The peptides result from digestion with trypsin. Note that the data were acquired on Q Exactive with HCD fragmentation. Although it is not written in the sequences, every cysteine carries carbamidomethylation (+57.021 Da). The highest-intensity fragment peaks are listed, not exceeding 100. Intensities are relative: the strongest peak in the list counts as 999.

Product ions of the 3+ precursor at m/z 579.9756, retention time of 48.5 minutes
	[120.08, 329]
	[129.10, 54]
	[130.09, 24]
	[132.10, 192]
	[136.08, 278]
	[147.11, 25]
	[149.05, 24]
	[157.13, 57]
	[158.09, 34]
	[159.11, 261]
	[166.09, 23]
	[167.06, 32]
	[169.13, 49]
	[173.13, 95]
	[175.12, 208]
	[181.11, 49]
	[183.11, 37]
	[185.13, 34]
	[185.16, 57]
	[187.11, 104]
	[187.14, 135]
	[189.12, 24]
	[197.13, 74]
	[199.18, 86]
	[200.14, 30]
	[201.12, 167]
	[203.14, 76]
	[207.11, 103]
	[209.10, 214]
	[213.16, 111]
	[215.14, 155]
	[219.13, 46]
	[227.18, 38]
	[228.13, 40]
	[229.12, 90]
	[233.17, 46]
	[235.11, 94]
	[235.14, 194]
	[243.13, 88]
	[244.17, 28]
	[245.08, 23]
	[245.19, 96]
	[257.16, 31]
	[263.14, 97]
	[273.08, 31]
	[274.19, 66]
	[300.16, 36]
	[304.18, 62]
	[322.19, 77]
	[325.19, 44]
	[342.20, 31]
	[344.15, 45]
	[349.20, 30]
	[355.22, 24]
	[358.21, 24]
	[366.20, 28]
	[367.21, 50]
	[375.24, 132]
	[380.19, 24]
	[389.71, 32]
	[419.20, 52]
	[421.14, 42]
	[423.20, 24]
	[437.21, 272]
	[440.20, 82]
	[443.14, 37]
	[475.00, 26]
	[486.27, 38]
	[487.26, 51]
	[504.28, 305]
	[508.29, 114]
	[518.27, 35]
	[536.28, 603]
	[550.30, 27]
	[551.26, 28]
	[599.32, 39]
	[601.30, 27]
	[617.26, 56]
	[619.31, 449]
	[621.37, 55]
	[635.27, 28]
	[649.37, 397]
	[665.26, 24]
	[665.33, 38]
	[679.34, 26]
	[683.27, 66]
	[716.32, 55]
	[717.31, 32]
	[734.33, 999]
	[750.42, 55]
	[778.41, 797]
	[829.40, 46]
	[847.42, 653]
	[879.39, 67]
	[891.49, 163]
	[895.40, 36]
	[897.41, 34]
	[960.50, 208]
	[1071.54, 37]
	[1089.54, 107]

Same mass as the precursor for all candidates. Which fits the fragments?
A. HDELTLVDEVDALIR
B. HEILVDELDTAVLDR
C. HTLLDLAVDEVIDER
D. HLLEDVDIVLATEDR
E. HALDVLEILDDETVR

HALDVLEILDDETVR, choice E. Matched fragment ions of the b and y series: 1 for A, 2 for B, 1 for C, 1 for D and 18 for E.

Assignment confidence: secure
Peak identities:
  157.13 internal-AL-CO
  158.09 y1-NH3
  173.13 internal-TV-CO
  175.12 y1
  181.11 a2
  183.11 internal-TV-H2O
  185.13 internal-AL
  185.16 internal-VL-CO
  199.18 internal-IL-CO
  201.12 internal-TV
  209.10 b2
  213.16 internal-VL
  215.14 internal-LE-CO
  227.18 internal-IL
  229.12 internal-LD
  243.13 internal-LE
  245.08 internal-DE
  257.16 y2-NH3
  274.19 y2
  300.16 internal-ALD
  304.18 b3-H2O
  322.19 b3
  325.19 b6^2+
  342.20 internal-VLE
  344.15 internal-LDD
  358.21 y3-NH3
  375.24 y3
  389.71 b7^2+
  419.20 b4-H2O
  437.21 b4
  486.27 y4-H2O
  504.28 y4
  508.29 a5
  518.27 b5-H2O
  536.28 b5
  601.30 y5-H2O
  619.31 y5
  621.37 a6
  649.37 b6
  716.32 y6-H2O
  717.31 y6-NH3
  734.33 y6
  750.42 a7
  778.41 b7
  829.40 y7-H2O
  847.42 y7
  891.49 b8
  960.50 y8
  1071.54 y9-H2O
  1089.54 y9